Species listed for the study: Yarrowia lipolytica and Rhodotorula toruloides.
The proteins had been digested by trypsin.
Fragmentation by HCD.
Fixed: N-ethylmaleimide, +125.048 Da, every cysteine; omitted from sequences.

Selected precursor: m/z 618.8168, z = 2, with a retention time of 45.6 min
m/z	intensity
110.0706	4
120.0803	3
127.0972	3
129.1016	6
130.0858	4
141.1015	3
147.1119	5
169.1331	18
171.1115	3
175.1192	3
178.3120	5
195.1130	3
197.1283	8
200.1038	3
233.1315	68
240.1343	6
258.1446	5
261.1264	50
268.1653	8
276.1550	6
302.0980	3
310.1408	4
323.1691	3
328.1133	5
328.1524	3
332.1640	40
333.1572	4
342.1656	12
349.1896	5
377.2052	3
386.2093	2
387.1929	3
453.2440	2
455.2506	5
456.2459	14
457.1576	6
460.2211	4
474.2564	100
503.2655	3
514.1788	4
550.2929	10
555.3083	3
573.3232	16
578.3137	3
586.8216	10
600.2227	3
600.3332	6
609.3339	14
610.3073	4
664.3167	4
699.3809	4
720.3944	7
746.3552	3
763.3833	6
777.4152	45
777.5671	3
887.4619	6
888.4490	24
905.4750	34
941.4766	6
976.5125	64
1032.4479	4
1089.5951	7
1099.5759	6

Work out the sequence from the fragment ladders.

With a charge of 2+, the precursor at m/z 618.8168 amounts to 1235.619 Da as a neutral molecule.

Take water plus a proton (19.018) as the start and read the y series from the C-terminus:
y1 147.1119: +128.0941 = K
y2 276.1550: +129.0431 = E
y3 377.2052: +101.0502 = T
y4 474.2564: +97.0512 = P
y5 573.3232: +99.0668 = V
y6 720.3944: +147.0712 = F
y7 777.4152: +57.0208 = G
y8 905.4750: +128.0598 = Q
y9 976.5125: +71.0375 = A
y10 1089.5951: +113.0826 = L/I
Between the last y ion and the whole peptide (MH+): 147.03 = M(+15.99)

b ladder, read from the N-terminal end, beginning with a proton (1.007):
b2 261.1264: +260.1191 = a gap that may be L/I + M(+15.99), or P + Y (this step gives no order)
b3 332.1640: +71.0376 = A
b4 460.2211: +128.0571 = Q
b6 664.3167: +204.0956 = a gap that may be F + G (this step gives no order)
b7 763.3833: +99.0666 = V

The match is the peptide M(+15.99)LAQGFVPTEK. Its calculated mass is 1235.622 Da. The mass differences alone cannot distinguish L from I.

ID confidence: confident
Ion assignments: [(147.11, "y1+"), (276.16, "y2+"), (377.21, "y3+"), (474.26, "y4+"), (573.32, "y5+"), (720.39, "y6+"), (777.42, "y7+"), (905.48, "y8+"), (453.24, "y8++"), (976.51, "y9+"), (1089.60, "y10+"), (261.13, "b2+"), (332.16, "b3+"), (460.22, "b4+"), (664.32, "b6+"), (763.38, "b7+"), (129.10, "y1-H2O+"), (130.09, "y1-NH3+"), (258.14, "y2-H2O+"), (456.25, "y4-H2O+"), (555.31, "y5-H2O+"), (887.46, "y8-H2O+"), (888.45, "y8-NH3+"), (197.13, "b2-CH4SO+"), (268.17, "b3-CH4SO+"), (699.38, "b7-CH4SO+"), (746.36, "b7-NH3+"), (233.13, "a2+"), (586.82, "p-CH4SO++"), (610.31, "p-NH3++"), (200.10, "internal-AQ"), (310.14, "internal-PTE-H2O"), (328.15, "internal-PTE"), (333.16, "internal-QGF"), (120.08, "F immonium")]